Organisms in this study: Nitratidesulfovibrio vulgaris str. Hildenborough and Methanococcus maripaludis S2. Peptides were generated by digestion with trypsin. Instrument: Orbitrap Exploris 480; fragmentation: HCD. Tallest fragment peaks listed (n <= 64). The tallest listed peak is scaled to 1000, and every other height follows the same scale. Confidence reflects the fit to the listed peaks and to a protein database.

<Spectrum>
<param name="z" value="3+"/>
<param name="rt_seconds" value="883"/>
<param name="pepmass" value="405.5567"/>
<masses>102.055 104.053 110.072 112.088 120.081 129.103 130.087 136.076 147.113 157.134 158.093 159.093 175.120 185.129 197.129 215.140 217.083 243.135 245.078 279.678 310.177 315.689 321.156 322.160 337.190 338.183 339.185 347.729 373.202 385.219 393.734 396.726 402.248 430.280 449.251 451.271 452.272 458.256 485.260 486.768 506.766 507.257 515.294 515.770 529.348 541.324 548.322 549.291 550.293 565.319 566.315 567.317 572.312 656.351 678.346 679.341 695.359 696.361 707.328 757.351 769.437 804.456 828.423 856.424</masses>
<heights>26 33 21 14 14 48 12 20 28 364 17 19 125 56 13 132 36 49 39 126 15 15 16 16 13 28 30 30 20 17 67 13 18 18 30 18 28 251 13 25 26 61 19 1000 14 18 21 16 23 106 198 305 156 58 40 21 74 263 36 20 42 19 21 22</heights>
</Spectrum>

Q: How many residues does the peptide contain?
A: It has 10 residues.

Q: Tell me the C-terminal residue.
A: Arginine, written R.

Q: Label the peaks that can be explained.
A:
| m/z | ion |
|---|---|
| 175.120 | y1 +R |
| 402.248 | y3 +QV |
| 279.678 | y4++ +R |
| 337.190 | y5++ +D |
| 393.734 | y6++ +L |
| 458.256 | y7++ +E |
| 515.770 | y8++ +D |
| 572.312 | y9++ +I |
| 185.129 | b2 +AI |
| 158.093 | y1-NH3 |
| 385.219 | y3-NH3 |
| 541.324 | y4-NH3 |
| 656.351 | y5-NH3 |
| 769.437 | y6-NH3 |
| 449.251 | y7-H2O++ |
| 506.766 | y8-H2O++ |
| 507.257 | y8-NH3++ |
| 157.134 | a2 |
| 215.140 | EL-CO internal |
| 217.083 | DE-CO internal |
| 243.135 | EL internal |
| 245.078 | DE internal |
| 102.055 | E immonium |
| 112.088 | R-NH3 immonium |

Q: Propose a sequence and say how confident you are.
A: AIDELDRQVR
Certainty: confident

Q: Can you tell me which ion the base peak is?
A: m/z 515.770 = y8++; the last 8 residues (DELDRQVR), charge 2+.